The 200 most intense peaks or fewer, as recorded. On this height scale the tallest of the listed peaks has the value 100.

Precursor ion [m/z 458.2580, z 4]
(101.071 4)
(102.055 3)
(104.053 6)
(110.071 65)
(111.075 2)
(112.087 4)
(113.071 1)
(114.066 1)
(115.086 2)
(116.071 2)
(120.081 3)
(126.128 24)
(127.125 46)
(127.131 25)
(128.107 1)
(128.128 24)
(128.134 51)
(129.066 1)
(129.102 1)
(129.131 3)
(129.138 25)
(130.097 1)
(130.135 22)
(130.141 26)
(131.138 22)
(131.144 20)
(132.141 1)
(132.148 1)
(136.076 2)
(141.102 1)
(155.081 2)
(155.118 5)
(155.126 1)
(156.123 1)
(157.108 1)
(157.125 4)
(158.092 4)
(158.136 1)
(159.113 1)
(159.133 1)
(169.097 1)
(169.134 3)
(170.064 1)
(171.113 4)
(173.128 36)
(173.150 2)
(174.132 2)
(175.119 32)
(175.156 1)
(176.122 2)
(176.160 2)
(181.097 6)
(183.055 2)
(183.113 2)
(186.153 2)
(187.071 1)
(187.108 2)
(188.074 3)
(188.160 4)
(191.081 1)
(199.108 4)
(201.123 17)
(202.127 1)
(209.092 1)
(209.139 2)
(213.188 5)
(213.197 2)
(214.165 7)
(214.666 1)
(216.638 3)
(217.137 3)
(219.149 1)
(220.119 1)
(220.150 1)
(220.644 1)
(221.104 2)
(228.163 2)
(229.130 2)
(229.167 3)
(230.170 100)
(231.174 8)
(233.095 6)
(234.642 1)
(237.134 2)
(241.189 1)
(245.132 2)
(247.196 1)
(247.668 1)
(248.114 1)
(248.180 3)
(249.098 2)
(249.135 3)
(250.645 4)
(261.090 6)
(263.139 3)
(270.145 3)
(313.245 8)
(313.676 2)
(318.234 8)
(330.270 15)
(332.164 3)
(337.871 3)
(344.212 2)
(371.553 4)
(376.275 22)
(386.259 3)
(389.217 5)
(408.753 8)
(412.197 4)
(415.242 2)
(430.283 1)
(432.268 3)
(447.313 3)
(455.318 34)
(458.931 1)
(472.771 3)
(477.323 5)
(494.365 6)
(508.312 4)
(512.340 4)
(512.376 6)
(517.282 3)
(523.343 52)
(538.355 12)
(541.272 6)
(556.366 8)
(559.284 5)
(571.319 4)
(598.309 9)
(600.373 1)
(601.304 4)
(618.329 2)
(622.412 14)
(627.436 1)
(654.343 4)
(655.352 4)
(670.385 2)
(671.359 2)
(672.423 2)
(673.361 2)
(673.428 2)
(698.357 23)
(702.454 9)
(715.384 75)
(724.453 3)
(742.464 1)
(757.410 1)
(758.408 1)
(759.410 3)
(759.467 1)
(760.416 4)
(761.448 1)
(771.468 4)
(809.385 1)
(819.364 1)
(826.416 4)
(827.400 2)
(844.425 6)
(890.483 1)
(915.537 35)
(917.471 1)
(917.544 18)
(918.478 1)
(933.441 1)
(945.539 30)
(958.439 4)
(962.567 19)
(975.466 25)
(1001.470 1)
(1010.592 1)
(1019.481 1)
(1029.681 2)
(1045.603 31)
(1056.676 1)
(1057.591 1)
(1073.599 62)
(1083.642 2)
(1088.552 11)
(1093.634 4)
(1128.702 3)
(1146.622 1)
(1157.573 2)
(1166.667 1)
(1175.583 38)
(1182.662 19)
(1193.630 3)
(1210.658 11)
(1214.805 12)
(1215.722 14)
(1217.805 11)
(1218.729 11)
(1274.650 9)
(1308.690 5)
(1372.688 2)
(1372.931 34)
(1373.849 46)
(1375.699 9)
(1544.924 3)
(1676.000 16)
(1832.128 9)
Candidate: K(tmt)PTVSIMEPGETRR
Certainty: more likely than not, 75%
Lower-ranked matches: (tmt)-KPTVSIMEPGETRR, less likely, 25%
Protein: Tripartite motif-containing protein 29 (TRIM29, Q14134)
Precursor neutral mass: 1829.003 Da
What each peak is (first sequence): 102.06 is imm E | 104.05 is imm M | 112.09 is imm R-NH3 | 126.13 is reporter ion | 127.13 is reporter ion | 127.13 is reporter ion | 128.13 is reporter ion | 128.13 is reporter ion | 129.13 is reporter ion | 129.14 is reporter ion | 130.14 is reporter ion | 130.14 is reporter ion | 131.14 is reporter ion | 131.14 is reporter ion | 132.14 is reporter ion isotope | 132.15 is reporter ion isotope | 157.11 is y1-H2O | 158.09 is y1-NH3 | 175.12 is y1 | 176.12 is y1 isotope | 216.64 is y3 2+ | 228.16 is b2 2+ | 230.17 is cleaved tag | 231.17 is cleaved tag isotope | 330.27 is a1 | 332.16 is internal SIM | 415.24 is y3-NH3 | 432.27 is y3 | 455.32 is b2 | 538.36 is b3-H2O | 541.27 is internal PGETR | 556.37 is b3 | 601.30 is y5-NH3 | 618.33 is y5 | 698.36 is y6-NH3 | 715.38 is y6 | 724.45 is b5-H2O | 742.46 is b5 | 826.42 is y7-H2O | 827.40 is y7-NH3 | 844.43 is y7 | 958.44 is y8-NH3 | 975.47 is y8 | 1088.55 is y9 | 1157.57 is y10-H2O | 1175.58 is y10 | 1274.65 is y11 | 1375.70 is y12

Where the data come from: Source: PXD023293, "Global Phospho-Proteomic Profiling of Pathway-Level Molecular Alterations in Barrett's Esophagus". Source organism: Homo sapiens. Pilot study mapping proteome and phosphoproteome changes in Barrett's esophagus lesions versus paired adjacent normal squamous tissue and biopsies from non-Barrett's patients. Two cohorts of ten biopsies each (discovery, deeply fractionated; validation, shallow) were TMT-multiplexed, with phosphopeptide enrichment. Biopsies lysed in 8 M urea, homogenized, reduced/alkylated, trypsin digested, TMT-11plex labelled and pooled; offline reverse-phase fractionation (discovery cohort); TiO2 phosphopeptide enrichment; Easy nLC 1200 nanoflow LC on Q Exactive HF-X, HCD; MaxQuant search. Sample details: material: esophageal biopsy; multiplexed: Barrett's esophagus, paired adjacent normal and non-Barrett's control biopsies. Protein cleavage by trypsin. Which instrument? Q Exactive HF-X. Note that fragments of known charge are reported as if singly charged.